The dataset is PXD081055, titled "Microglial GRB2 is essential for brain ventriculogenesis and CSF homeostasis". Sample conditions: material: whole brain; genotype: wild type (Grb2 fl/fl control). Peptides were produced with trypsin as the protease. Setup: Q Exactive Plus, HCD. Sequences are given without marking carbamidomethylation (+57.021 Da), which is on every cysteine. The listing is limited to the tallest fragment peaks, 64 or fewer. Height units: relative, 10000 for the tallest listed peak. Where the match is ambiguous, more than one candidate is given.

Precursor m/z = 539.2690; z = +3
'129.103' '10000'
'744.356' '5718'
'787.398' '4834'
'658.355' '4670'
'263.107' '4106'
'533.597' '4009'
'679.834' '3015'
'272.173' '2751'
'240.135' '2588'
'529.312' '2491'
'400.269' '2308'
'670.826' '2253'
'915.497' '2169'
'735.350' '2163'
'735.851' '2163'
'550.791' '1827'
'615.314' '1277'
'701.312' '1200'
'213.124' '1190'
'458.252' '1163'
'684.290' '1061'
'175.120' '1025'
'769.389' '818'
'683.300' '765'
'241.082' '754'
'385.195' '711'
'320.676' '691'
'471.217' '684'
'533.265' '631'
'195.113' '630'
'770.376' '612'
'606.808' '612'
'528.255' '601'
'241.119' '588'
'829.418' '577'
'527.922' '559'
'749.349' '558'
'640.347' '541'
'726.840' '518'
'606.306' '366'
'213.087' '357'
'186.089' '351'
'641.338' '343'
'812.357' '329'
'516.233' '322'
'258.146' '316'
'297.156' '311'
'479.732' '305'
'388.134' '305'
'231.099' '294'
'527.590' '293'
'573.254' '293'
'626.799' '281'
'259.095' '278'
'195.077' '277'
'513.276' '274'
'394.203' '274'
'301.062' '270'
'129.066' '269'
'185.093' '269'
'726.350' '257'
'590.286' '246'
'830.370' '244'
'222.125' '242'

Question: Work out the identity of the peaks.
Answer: y(1) +R = 175.120, y(2) +P = 272.173, y(3) +K = 400.269, y(4) +E = 529.312, y(5) +E = 658.355, y(6) +E = 787.398, y(6)²⁺ = 394.203, y(7) +K = 915.497, y(7)²⁺ = 458.252, y(9)²⁺ +GQ = 550.791, y(10)²⁺ +E = 615.314, y(11)²⁺ +E = 679.834, y(12)²⁺ +E = 744.356, b(2) +KE = 258.146, b(4) +EE = 516.233, b(5) +G = 573.254, b(6) +Q = 701.312, b(8)²⁺ +KE = 479.732, y(5)-H2O = 640.347, y(5)-H2O²⁺ = 320.676, y(6)-H2O = 769.389, y(6)-NH3 = 770.376, y(6)-H2O²⁺ = 385.195, y(8)-H2O²⁺ = 513.276, y(10)-H2O²⁺ = 606.306, y(11)-H2O²⁺ = 670.826, y(12)-H2O²⁺ = 735.350, b(2)-H2O = 240.135, b(2)-NH3 = 241.119, b(3)-H2O²⁺ = 185.093, b(6)-H2O = 683.300, b(6)-NH3 = 684.290, b(8)-NH3²⁺ = 471.217, prec-H2O³⁺ = 533.265, prec-NH3³⁺ = 533.597, GQ internal = 186.089, EE-CO internal = 231.099, EE-H2O internal = 241.082, EE internal = 259.095, EEE internal = 388.134, y(12)-H2O²⁺ isotope = 735.851

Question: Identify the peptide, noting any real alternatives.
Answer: KEEEGQKEEEKPR (99%)